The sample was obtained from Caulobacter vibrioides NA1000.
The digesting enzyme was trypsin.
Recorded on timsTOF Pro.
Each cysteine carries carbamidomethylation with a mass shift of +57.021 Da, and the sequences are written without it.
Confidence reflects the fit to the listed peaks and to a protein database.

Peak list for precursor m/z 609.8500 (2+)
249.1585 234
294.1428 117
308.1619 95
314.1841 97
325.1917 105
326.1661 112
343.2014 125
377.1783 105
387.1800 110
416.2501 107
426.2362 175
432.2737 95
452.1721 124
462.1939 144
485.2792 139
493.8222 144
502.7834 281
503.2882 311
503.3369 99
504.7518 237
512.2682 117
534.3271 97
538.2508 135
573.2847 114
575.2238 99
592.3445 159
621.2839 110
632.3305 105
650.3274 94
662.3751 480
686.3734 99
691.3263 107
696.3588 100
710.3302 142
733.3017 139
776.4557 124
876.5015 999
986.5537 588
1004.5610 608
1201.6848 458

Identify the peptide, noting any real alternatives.
TIQTLETTALK (0.99)

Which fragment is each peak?
y4 at 432.2737, y6 +ET at 662.3751, y8 +TL at 876.5015, y9 +Q at 1004.5610, y9++ at 502.7834, b3 +TIQ at 343.2014, b6 +TLE at 686.3734, y9-H2O at 986.5537, b3-H2O at 325.1917, b3-NH3 at 326.1661, b4-H2O at 426.2362, y9++ isotope at 503.2882

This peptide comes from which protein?
Alcohol dehydrogenase (CCNA_03181, A0A0H3CCH1), residues 2 to 12.

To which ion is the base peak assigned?
At m/z 876.5015: y8, corresponding to the last 8 residues (TLETTALK), charge 1+.